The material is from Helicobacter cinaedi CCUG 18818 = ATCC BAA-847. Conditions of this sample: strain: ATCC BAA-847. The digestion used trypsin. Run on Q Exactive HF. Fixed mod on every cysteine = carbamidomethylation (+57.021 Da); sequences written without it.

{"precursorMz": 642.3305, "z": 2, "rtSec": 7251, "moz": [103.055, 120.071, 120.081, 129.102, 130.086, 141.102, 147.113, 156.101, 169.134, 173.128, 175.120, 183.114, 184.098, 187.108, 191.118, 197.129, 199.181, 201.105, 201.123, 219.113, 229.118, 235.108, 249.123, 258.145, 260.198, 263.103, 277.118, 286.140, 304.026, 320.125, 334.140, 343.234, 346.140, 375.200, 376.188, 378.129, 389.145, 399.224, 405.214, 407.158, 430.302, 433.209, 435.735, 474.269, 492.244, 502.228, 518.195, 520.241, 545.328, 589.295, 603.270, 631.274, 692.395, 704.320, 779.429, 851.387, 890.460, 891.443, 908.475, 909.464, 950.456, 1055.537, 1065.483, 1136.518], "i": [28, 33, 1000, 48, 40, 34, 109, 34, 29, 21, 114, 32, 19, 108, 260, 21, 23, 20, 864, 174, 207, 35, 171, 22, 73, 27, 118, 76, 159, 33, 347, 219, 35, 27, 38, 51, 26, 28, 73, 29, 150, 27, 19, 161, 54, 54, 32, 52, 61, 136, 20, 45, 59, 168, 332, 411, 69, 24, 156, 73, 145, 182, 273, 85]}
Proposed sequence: DIFESFDGLIK
Certainty: firm, 99%
Modified residues: none
Formula: C60H90N12O19
Precursor mass error: +1.5 ppm
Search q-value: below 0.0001
Observed mass: 1282.646 Da
Annotated peaks: 120.081 = imm. F, 129.102 = y1-H2O, 130.086 = y1-NH3, 147.113 = y1, 201.123 = a2, 229.118 = b2, 235.108 = internal SF, 249.123 = internal FE-CO, 260.198 = y2, 263.103 = internal FD, 277.118 = internal FE, 286.140 = internal DGL, 320.125 = internal FDG, 376.188 = b3, 399.224 = internal DGLI, 407.158 = internal SFDG, 430.302 = y4, 433.209 = internal FDGL, 545.328 = y5, 692.395 = y6, 779.429 = y7, 890.460 = y8-H2O, 891.443 = y8-NH3, 908.475 = y8, 1055.537 = y9